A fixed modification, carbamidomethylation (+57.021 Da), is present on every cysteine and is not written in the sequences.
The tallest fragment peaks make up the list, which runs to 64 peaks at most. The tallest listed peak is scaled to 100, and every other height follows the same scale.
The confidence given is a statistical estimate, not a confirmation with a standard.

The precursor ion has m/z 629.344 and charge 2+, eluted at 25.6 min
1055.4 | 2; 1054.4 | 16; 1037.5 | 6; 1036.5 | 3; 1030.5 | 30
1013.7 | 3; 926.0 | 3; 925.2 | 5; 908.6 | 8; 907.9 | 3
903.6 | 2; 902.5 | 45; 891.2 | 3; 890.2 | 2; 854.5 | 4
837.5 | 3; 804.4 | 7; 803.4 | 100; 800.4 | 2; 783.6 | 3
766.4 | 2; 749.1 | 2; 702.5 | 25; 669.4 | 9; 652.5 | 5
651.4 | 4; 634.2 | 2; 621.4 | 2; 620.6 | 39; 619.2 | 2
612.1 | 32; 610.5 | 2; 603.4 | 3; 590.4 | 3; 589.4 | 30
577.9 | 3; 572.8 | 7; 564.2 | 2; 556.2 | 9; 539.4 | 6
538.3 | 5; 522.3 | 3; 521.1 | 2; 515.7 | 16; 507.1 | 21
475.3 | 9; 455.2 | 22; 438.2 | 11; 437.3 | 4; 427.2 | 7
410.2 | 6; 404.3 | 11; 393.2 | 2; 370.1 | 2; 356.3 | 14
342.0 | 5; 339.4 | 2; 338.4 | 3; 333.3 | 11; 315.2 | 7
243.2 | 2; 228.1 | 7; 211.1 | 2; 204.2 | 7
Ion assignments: y2 (204.2); b2-NH3 (211.1); b2 (228.1); y3-H2O (315.2); y3 (333.3); b3 (356.3); y4 (404.3); a4 (427.2); b4-H2O (437.3); b4-NH3 (438.2); b4 (455.2); y5 (475.3); y10-H2O 2+ (507.1); y10 2+ (515.7); b5-H2O (538.3); b5-NH3 (539.4); b5 (556.2); y6 (589.4); y6 isotope (590.4); prec-H2O 2+ (620.6); b6-H2O (651.4); b6-NH3 (652.5); b6 (669.4); y7 (702.5); b7-NH3 (766.4); b7 (783.6); y8 (803.4); y8 isotope (804.4); b8-NH3 (837.5); b8 (854.5); y9 (902.5); y9 isotope (903.6); b9-NH3 (908.6); y10-NH3 (1013.7); y10 (1030.5); b10-NH3 (1037.5); b10 (1054.4); b10 isotope (1055.4)
Top candidate: LNQVTLNAAEGK
Estimated confidence: 0.99
Alternative assignments: n/a
PTMs: none; Elemental formula: C53H92N16O19; Bond coverage: 9 of 11; Precursor neutral mass: 1256.673 Da; Residues whose order the peaks leave open: L1-N2, G11-K12

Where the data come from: Material from Verticillium longisporum was analysed. Conditions of this sample: strain: Vl43; material: culture supernatant (exoproteome); medium: simulated xylem medium; time: 4 days in test medium after 4 days pre-culture. The peptides result from digestion with trypsin. The mass spectrometer used was LTQ Orbitrap Velos, with CID as the fragmentation method. The fragment scans are low resolution (about ±0.5 m/z).